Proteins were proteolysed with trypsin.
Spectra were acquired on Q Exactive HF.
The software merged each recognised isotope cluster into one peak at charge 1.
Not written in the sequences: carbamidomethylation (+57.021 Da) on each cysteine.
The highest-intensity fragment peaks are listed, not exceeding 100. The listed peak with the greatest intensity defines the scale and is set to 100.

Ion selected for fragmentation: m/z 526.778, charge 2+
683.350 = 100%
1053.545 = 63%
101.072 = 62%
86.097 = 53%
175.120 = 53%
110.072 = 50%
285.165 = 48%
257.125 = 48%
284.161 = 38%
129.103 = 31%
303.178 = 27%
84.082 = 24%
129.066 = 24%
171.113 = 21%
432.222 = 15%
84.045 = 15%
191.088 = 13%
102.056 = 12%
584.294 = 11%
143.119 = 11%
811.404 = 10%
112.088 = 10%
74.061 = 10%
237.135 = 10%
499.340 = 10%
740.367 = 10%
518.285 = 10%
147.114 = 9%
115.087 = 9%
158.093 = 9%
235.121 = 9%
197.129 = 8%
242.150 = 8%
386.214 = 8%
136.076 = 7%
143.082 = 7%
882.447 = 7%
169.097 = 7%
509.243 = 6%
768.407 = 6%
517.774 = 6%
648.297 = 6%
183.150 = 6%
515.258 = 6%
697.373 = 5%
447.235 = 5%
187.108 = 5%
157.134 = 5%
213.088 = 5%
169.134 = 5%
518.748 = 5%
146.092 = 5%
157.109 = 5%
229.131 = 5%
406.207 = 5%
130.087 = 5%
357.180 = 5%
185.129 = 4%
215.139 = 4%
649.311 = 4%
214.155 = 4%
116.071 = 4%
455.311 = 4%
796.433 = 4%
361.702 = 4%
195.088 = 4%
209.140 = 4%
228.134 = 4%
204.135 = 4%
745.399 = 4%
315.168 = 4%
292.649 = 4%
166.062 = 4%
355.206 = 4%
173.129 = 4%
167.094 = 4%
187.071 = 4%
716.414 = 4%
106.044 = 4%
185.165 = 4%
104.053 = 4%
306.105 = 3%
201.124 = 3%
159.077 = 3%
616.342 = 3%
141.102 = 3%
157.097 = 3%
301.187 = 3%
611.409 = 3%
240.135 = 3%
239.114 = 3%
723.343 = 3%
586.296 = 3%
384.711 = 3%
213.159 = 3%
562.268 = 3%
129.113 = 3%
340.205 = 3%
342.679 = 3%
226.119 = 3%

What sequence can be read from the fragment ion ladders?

In neutral form, the 2+ precursor at m/z 526.778 has a mass of 1051.541 Da.

Here is the y series, read from the C-terminus and starting from water plus a proton (19.018):
y1 175.120: +156.102 = R
y2 303.178: +128.058 = Q
y4 515.258: +212.080 = a gap, perhaps D + P
y5 586.296: +71.038 = A
y6 683.350: +97.054 = P
y7 796.433: +113.083 = L/I
Taking the last y ion from MH+ leaves 256.12 = maybe Q + Q

b ladder, read from the N-terminal end, beginning with a proton (1.007):
b 129.066: +128.059 = a gap, perhaps Q, or A + G
b 257.125: +128.059 = Q

What the steps support is [128.059 Da]QLPA[212.080 Da]QR; they leave the rest open. Each L may be isoleucine.

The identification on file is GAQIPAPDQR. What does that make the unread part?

Gap 128.059 -> GA (128.059)
Gap 212.080 -> PD (212.080)
The peptide's calculated mass is 1051.541 Da.

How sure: confident, 99%
Annotated peaks: y1 = 175.120; y2 = 303.178; y4 = 515.258; y5 = 586.296; y6 = 683.350; y7 = 796.433; b2 = 129.066; b3 = 257.125; y1-H2O = 157.109; y1-NH3 = 158.093; b3-H2O = 239.114; a2 = 101.072; a3 = 229.131; p-H2O 2+ = 517.774; immonium Q-NH3 = 84.045; immonium L/I = 86.097; immonium R-NH3 = 112.088; immonium R = 129.113